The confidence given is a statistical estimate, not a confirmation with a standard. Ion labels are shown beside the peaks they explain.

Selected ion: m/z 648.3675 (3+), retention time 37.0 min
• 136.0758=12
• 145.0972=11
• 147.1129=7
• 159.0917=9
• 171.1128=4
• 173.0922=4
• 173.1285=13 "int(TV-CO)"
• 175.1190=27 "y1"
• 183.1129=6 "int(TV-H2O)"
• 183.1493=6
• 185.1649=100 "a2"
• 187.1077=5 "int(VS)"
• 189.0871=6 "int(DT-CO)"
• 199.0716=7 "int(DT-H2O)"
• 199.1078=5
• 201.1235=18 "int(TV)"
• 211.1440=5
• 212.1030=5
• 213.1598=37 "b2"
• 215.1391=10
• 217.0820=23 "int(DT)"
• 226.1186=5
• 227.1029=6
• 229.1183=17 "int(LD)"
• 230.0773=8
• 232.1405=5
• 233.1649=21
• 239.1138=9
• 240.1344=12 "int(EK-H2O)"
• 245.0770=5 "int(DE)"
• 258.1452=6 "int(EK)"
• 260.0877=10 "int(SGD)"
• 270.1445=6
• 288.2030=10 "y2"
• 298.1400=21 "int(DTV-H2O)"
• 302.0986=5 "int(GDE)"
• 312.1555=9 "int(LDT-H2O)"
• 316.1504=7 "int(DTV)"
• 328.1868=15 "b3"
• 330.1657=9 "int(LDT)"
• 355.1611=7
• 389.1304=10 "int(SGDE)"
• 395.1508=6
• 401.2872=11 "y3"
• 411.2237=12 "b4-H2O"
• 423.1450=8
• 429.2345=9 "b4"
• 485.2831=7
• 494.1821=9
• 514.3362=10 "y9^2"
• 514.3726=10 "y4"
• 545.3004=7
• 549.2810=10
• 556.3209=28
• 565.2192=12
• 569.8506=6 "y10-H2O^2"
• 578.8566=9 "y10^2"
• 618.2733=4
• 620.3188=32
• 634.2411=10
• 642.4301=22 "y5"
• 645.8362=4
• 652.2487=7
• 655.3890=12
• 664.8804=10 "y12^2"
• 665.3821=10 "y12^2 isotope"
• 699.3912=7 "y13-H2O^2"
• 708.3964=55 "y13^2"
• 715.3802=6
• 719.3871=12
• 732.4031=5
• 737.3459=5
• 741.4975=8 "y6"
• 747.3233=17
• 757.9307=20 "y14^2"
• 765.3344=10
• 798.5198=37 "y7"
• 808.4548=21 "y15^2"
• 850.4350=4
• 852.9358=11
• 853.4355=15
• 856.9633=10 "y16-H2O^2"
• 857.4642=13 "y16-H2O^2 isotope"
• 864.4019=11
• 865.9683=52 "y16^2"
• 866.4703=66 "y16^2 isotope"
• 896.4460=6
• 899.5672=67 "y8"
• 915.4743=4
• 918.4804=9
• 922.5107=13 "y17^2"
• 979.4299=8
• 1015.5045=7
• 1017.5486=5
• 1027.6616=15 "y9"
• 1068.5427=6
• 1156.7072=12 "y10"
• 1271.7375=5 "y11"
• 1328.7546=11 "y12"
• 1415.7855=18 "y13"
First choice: VLDTVSGDEKTGVQIILR 99%
PTMs: none; Molecular formula: C84H147N23O29; Calculated monoisotopic mass: 1942.0735 Da; Error: +3.7 ppm; Share of listed intensity explained: 67%; Backbone bonds with an ion: 17 of 17; Protein match: Chaperonin GroEL (groEL, P48212); Location: 427-444; Measured neutral mass: 1942.081 Da

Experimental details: Recorded for this sample: organism: SEM1b microbial consortium (Ruminiclostridium thermocellum, Coprothermobacter proteolyticus, Methanothermobacter thermautotrophicus and others); material: cells from culture; medium: spruce cellulose medium; time: 23 h. The protease used was trypsin. MS/MS on Q Exactive, fragmentation by HCD.